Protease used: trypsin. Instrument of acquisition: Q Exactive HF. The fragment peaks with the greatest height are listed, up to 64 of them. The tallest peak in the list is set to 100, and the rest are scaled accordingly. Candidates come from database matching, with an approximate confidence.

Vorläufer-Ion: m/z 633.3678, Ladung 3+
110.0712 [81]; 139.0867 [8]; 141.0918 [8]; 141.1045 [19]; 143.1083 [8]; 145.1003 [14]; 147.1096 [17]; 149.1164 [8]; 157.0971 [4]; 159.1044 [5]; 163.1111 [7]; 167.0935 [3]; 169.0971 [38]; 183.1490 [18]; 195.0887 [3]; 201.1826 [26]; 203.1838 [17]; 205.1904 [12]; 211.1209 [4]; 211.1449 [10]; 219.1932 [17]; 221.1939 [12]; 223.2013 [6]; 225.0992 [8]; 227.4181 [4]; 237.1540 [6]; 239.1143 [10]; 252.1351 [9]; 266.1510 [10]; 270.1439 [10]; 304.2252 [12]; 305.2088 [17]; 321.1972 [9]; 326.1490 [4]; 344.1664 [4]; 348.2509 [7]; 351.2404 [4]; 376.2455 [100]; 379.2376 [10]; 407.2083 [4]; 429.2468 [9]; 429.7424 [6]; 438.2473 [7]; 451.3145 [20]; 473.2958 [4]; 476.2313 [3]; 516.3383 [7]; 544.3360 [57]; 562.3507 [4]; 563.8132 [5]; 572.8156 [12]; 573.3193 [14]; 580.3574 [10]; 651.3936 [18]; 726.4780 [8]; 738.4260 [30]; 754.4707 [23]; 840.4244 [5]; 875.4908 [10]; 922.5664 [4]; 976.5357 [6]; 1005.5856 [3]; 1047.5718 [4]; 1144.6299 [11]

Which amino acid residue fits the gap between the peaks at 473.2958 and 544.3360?
The difference is 71.0402, which corresponds to alanine (A), residue mass 71.0371.

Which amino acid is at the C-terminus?
Lysine (K)

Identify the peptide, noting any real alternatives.
[iTRAQ8plex]-APAPLPATHSAEK[iTRAQ8plex] (confident)

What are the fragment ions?
* 110.0712 = imm H
* 169.0971 = int PA
* 183.1490 = int PL-CO
* 211.1449 = int PL
* 225.0992 = int HS
* 239.1143 = int TH
* 252.1351 = int PAT-H2O
* 266.1510 = int PAP
* 270.1439 = int PAT
* 305.2088 = tag ion
* 348.2509 = a1
* 376.2455 = b1
* 429.2468 = y5-H2O^2+
* 429.7424 = y5-NH3^2+
* 438.2473 = y5^2+
* 451.3145 = y1
* 473.2958 = b2
* 516.3383 = a3
* 544.3360 = b3
* 562.3507 = y2-H2O
* 563.8132 = y8-H2O^2+
* 572.8156 = y8^2+
* 573.3193 = y8^2+ isotope
* 580.3574 = y2
* 651.3936 = y3
* 726.4780 = a5
* 738.4260 = y4
* 754.4707 = b5
* 875.4908 = y5
* 922.5664 = b7
* 976.5357 = y6
* 1005.5856 = b8-H2O
* 1047.5718 = y7
* 1144.6299 = y8

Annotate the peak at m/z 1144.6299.
m/z 1144.6299, ion y8, the last 8 residues (PATHSAEK), charge 1+.

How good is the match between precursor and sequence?
The m/z calculates to 633.3700, so the error is -3.5 ppm.

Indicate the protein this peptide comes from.
Putative monooxygenase p33MONOX (KIAA1191, A0A452EIG9), residues 81 to 93.

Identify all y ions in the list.
y1, y2, y3, y4, y5, y6, y7 and y8.